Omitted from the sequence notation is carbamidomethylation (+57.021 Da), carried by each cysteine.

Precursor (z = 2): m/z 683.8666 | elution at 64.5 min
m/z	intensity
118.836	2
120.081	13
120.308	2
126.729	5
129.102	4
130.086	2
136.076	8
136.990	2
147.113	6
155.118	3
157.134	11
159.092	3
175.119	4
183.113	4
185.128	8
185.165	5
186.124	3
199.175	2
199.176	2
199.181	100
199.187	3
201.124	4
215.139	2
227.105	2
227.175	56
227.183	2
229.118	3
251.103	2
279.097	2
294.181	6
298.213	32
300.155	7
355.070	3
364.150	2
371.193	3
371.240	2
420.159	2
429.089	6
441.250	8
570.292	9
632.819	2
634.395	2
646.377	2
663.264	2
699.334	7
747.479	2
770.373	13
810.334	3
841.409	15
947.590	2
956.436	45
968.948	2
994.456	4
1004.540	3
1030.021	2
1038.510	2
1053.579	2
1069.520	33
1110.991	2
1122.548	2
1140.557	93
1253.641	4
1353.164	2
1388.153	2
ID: LIALDAAEEFFK
How sure: very high, 99%
Runners-up: n/a
Mods: none
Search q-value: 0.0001
Source protein: Melanoregulin (MREG, Q8N565)
Taxon: Homo sapiens
Precursor neutral mass: 1365.719 Da
Annotation: imm(F) at 120.081, y1-H2O at 129.102, y1-NH3 at 130.086, y1 at 147.113, internal-IA-CO at 157.134, internal-IA at 185.128, a2 at 199.181, internal-LD-CO at 201.124, b2 at 227.175, internal-LD at 229.118, y2 at 294.181, b3 at 298.213, internal-ALD at 300.155, internal-ALDA at 371.193, y3 at 441.250, y4 at 570.292, y5 at 699.334, y6 at 770.373, y7 at 841.409, y8 at 956.436, y9 at 1069.520, y10-H2O at 1122.548, y10 at 1140.557, y11 at 1253.641

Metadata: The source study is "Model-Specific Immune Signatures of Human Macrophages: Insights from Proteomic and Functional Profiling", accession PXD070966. Source organism: Homo sapiens. Recorded for this sample: material: PBMC-derived macrophages; treatment: untreated; time: 48 h; medium: RPMI-1640 with 5% human serum and M-CSF. Protein digestion was performed with trypsin. The peptide ions were fragmented by HCD; the mass spectrometer was Orbitrap Exploris 480.